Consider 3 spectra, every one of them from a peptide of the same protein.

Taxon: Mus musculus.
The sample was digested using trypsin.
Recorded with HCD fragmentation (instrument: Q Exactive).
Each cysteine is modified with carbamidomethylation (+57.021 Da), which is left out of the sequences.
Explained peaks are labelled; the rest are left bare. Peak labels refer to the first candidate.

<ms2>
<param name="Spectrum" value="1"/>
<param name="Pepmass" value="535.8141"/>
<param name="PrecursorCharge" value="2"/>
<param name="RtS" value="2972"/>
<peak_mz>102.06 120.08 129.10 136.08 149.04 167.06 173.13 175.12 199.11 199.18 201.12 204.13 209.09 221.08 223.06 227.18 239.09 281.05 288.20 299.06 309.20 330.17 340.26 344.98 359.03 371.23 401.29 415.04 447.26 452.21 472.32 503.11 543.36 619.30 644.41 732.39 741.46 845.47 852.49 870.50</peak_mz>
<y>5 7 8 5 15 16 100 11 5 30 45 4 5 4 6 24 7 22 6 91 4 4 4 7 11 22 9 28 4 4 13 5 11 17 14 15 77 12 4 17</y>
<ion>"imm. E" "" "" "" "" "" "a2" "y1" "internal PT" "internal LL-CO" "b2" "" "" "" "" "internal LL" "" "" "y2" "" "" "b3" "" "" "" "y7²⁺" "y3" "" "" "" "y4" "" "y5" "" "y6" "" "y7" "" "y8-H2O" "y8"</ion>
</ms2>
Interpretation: SLEPTAALLR
Probability correct: 0.99

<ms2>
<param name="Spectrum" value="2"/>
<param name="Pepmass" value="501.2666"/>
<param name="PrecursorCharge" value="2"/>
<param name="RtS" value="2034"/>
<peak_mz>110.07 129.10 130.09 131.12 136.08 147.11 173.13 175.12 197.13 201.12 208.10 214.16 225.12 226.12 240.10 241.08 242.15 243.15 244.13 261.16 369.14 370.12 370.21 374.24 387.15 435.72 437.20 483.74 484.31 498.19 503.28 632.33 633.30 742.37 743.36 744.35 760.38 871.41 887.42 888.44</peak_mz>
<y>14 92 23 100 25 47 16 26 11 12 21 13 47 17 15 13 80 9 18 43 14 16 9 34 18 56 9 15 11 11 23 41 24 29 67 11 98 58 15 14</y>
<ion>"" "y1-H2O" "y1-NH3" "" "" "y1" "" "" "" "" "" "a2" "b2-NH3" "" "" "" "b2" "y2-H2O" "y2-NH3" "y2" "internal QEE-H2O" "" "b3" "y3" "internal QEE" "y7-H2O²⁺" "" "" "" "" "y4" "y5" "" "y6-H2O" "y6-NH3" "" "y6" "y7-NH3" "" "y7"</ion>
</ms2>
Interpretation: LQQEELNK
Probability correct: 0.99

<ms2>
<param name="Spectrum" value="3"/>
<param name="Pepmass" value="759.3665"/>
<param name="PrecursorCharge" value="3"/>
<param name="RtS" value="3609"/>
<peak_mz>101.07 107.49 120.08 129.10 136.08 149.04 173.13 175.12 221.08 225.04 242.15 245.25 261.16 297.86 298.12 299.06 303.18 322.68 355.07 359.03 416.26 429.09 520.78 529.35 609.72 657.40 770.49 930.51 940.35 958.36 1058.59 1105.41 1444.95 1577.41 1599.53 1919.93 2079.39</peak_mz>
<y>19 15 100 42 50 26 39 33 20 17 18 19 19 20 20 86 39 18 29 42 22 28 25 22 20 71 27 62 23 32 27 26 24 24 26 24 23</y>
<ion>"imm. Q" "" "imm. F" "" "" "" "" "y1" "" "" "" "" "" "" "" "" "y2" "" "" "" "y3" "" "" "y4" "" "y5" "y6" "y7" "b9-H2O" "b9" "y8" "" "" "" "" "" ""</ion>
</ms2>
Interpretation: SSACHNDSVFLQCIQLLQR
Probability correct: 0.99

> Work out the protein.
Protein CIP2A (Cip2a, Q8BWY9).

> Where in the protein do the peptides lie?
SSACHNDSVFLQCIQLLQR (110-128), SLEPTAALLR (338-347), LQQEELNK (875-882).

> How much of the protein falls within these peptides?
Out of 907 residues, 37; that is 4%.